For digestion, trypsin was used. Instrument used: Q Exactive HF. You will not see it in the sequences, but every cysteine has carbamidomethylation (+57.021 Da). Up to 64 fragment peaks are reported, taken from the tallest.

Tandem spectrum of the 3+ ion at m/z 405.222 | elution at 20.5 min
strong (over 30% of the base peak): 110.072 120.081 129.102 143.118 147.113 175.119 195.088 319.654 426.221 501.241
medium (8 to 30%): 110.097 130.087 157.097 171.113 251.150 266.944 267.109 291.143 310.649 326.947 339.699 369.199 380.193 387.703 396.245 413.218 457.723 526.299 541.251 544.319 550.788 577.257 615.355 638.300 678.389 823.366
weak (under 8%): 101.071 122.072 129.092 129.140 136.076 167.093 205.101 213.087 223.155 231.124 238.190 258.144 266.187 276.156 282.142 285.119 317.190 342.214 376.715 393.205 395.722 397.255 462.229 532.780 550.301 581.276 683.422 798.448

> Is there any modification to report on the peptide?
No modifications to list.

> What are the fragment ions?
147.113 is y1 +K, 397.255 is y3 +HI, 683.422 is y6 +TGK, 342.214 is y6++, 798.448 is y7 +D, 550.788 is y11++, 171.113 is b2 +IG, 129.102 is y1-H2O, 130.087 is y1-NH3, 143.118 is a2, 110.072 is immonium H

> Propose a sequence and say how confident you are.
IGGSTDTGKHIK - 0.99

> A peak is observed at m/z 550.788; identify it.
m/z 550.788 is identified as y11++, representing the last 11 residues (GGSTDTGKHIK), charge 2+.

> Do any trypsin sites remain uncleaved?
The sequence shows 1: after K9.

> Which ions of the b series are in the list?
b2.

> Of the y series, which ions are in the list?
y1, y3, y6, y7 and y11.